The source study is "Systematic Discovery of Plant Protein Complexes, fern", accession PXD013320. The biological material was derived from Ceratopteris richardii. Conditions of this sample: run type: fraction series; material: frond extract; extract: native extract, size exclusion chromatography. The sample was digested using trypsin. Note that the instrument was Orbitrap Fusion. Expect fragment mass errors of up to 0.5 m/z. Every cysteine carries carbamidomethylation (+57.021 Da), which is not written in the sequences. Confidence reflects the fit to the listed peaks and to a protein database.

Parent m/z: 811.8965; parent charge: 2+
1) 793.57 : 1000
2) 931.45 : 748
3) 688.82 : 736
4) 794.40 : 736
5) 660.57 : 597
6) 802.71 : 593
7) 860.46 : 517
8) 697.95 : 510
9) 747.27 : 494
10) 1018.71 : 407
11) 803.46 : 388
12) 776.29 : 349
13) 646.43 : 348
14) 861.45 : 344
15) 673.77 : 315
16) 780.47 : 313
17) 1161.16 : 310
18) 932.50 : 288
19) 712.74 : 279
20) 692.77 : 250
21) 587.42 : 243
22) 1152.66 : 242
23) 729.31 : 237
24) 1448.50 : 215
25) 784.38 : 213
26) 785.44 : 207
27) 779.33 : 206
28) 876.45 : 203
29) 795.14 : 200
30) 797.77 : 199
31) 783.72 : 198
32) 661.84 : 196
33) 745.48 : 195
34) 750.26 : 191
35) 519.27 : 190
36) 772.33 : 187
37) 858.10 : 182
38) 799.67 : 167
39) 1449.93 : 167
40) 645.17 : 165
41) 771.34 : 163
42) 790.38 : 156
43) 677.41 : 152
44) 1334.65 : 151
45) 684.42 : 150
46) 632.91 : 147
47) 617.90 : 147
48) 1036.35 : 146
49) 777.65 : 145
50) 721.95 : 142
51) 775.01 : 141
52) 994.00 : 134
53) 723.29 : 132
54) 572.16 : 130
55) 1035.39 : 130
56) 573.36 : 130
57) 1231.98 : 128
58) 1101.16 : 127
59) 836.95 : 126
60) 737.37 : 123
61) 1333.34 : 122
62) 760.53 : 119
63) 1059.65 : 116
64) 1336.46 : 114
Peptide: VESM(+15.99)TQALCDLALR
Estimated confidence: 99%
Chemical formula: C66H115N19O24S2
Mass error: -1.2 ppm
Backbone bonds with an ion: 7 of 13
From protein: Proteasome subunit alpha type (KP509_23G083800, A0A8T2S4W2)
Residues: 109-122
Taxon: Ceratopteris richardii
Stretches of unproven order: V1-E2, S3-T5, D10-L13
Marked peaks:
  931.45 y8
  802.71 precursor-H2O²⁺
  860.46 y7
  697.95 y12²⁺
  747.27 y6
  861.45 y7 isotope
  932.50 y8 isotope
  587.42 y5
  729.31 y6-H2O
  1448.50 b13
  876.45 b8
  1036.35 b9
  1059.65 y9